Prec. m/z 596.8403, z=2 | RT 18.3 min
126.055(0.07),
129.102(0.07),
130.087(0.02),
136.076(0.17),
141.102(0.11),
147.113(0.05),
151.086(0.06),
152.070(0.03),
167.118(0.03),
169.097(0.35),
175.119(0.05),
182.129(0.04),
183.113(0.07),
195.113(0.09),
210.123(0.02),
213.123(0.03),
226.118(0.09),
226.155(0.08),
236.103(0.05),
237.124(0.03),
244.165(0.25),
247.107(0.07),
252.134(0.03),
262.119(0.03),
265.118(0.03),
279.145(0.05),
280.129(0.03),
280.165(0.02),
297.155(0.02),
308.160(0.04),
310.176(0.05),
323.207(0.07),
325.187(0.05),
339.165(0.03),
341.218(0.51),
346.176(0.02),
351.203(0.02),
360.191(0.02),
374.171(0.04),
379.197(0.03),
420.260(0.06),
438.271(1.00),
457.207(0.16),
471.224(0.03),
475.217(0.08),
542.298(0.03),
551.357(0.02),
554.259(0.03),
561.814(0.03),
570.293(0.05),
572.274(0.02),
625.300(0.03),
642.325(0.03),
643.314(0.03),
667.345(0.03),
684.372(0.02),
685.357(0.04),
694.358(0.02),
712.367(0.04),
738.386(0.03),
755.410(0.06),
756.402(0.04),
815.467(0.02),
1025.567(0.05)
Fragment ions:
y1 +K	147.113
y2 +P	244.165
y3 +P	341.218
y4 +P	438.271
y5 +I	551.357
b2 +AP	169.097
b3 +Q	297.155
b6 +VYT[-18.0106]	642.325
b7 +I	755.410
y1-H2O	129.102
y1-NH3	130.087
y2-H2O	226.155
y3-H2O	323.207
y4-H2O	420.260
b2-H2O	151.086
b3-H2O	279.145
b3-NH3	280.129
b4-NH3	379.197
b6-NH3	625.300
b7-NH3	738.386
a2	141.102
internal-PP-CO	167.118
internal-PP	195.113
internal-PQ	226.118
internal-YT[-18.0106]	247.107
internal-PQV	325.187
internal-VYT[-18.0106]	346.176
internal-YT[-18.0106]I	360.191
internal-PQVYT[-18.0106]I	684.372
Imm-Y	136.076
Ranked matches:
1. APQVYT[-18.0106]IPPPK (0.80)
Neutral mass: 1191.666 Da

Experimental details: The sample was obtained from Mus musculus. Recorded for this sample: strain: E14 embryonic stem cells; material: cells; treatment: control: 3HA tag only (empty pCAG-3HA); extract: anti-HA immunoprecipitation. The peptides result from digestion with trypsin. The instrument in this experiment was Q Exactive; ions were fragmented by HCD.